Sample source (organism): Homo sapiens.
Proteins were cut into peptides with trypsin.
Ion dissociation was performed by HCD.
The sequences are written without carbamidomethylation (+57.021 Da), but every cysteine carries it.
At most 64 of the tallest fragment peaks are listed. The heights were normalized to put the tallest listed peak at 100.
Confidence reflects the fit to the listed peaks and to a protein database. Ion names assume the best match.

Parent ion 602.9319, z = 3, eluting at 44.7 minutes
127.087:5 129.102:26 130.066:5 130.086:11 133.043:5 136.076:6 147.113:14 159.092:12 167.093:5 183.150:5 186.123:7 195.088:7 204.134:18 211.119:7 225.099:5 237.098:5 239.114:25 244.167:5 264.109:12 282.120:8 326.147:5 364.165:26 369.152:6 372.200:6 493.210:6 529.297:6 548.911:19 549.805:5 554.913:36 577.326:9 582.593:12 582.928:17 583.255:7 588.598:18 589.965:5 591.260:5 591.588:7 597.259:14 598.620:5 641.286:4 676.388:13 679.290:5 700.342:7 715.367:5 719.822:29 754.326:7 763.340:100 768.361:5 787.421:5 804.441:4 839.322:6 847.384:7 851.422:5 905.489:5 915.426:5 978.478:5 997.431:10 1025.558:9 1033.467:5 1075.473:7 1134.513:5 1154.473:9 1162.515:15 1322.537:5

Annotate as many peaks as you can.
  763.340 y(13)^2+
  554.913 y(14)^3+
  719.822 y(12)^2+
  129.102 y(1)-H2O
  364.165 y(3)
  204.134 y(2)
  597.259 p-NH3^3+
  147.113 y(1)
  159.092 imm W
  264.109 b(2)-H2O
  130.086 y(1)-NH3
  1154.473 y(9)
  282.120 b(2)
  186.123 y(2)-H2O
  754.326 y(13)-H2O^2+
  369.152 b(3)
  372.200 internal-SGAR
  839.322 y(6)
  493.210 y(4)
  679.290 y(5)
  133.043 imm C(cam)
  225.099 internal-HS

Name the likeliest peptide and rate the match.
[Carbamyl]-THSGARPFACWECGK
ID confidence: 0.99